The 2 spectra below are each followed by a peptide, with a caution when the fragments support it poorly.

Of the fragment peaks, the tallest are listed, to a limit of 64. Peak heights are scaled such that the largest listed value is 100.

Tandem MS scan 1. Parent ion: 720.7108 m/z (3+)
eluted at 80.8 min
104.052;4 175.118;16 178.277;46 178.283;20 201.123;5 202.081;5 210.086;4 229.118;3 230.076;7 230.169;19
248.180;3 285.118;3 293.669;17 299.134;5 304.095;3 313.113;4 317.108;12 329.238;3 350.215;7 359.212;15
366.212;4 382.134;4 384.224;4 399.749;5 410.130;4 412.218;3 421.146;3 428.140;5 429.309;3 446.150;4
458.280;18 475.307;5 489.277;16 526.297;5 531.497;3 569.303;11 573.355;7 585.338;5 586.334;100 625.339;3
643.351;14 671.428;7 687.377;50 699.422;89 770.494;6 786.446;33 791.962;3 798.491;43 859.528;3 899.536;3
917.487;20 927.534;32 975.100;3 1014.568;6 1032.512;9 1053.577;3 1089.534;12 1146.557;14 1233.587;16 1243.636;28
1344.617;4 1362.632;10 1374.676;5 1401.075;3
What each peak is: 104.052 [imm M], 175.118 [y1], 201.123 [VT internal], 202.081 [SGG internal], 229.118 [VE internal], 230.076 [GGD internal], 230.169 [cleaved tag], 293.669 [y6++], 299.134 [PGGS internal], 317.108 [SGGD internal], 359.212 [b1], 412.218 [PGGSL internal], 458.280 [b2], 489.277 [y5], 569.303 [b3-NH3], 586.334 [b3], 687.377 [y7], 786.446 [y8], 899.536 [y9], 1014.568 [y10], 1032.512 [b7], 1053.577 [y11-H2O], 1089.534 [b8], 1146.557 [b9], 1374.676 [b11]
Best hit: [+229.1629]-EVQMVESGGDLVTPGGSLR [0.75]; else anything else [0.25]
Precursor neutral mass: 2159.111 Da

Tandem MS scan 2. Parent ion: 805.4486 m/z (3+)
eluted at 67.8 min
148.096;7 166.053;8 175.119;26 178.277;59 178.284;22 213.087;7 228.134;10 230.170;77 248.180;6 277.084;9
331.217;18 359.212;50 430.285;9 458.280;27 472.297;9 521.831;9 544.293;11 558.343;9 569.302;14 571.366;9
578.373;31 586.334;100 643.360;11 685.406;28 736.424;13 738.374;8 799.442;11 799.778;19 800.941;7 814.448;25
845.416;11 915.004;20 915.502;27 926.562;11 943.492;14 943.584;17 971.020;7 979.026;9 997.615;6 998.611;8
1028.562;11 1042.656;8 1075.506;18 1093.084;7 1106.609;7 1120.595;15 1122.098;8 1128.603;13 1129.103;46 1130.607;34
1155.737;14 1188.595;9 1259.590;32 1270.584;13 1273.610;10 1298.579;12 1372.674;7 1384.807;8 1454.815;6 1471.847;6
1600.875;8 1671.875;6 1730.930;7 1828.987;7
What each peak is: 175.119 [y1], 228.134 [VQ internal], 230.170 [cleaved tag], 331.217 [a1], 359.212 [b1], 430.285 [a2], 458.280 [b2], 472.297 [y7++], 521.831 [y8++], 558.343 [a3], 578.373 [y9++], 586.334 [b3], 736.424 [y13++], 799.442 [parent-H2O+++], 799.778 [parent-H2O+++ isotope], 800.941 [y14++], 814.448 [b5], 915.004 [b13++], 915.502 [b13++ isotope], 926.562 [y7-NH3], 943.492 [b6], 943.584 [y7], 979.026 [y17++], 1028.562 [y18++], 1042.656 [y8], 1155.737 [y9], 1259.590 [b10], 1372.674 [b11], 1384.807 [y12], 1454.815 [y13-NH3], 1471.847 [y13], 1600.875 [y14], 1828.987 [b13]
Best hit: [+229.1629]-EVQLDESGGDLVK[+229.1629]PGGSLR [0.75]; else anything else [0.25]
Precursor neutral mass: 2413.324 Da

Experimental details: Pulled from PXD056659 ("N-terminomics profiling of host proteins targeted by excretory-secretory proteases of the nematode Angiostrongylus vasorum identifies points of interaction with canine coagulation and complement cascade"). The study's record names Canis lupus familiaris and Angiostrongylus vasorum. Digest: trypsin. Peptides were fragmented with HCD and the spectra were recorded on Orbitrap Fusion Lumos.